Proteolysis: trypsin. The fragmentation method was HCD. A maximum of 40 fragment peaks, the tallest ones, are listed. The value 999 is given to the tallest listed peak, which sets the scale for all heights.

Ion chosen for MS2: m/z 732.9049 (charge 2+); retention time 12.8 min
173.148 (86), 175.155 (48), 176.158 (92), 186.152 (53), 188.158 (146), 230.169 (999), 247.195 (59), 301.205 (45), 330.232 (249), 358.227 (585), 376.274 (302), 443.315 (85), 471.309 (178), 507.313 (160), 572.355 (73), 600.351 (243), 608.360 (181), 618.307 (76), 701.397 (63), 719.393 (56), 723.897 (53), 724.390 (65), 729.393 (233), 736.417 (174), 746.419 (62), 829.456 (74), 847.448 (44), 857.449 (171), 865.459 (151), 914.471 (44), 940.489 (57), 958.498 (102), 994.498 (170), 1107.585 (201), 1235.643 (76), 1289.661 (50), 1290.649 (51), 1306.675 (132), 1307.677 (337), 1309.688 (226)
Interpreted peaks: 230.17 -> cleaved tag | 358.23 -> b1 | 376.27 -> y1 | 330.23 -> a1 | 600.35 -> b3 | 729.39 -> b4 | 1107.59 -> y7 | 608.36 -> y3 | 471.31 -> b2 | 736.42 -> y4 | 857.45 -> b5 | 994.50 -> y6 | 507.31 -> y2 | 865.46 -> y5 | 958.50 -> b6 | 443.32 -> a2 | 829.46 -> a5 | 572.36 -> a3 | 724.39 -> p-NH3^2 | 701.40 -> a4 | 940.49 -> b6-H2O | 719.39 -> y4-NH3 | 723.90 -> p-H2O^2 | 847.45 -> y5-H2O
Suggested sequence: (+229.16)-QIEEQTMK(+229.16) [0.99]
Mods: a TMT 6/10/11-plex tag on the N-terminus and a TMT 6/10/11-plex tag on K8
Calculated mass: 1463.8060 Da
Precursor mass error: -7.3 ppm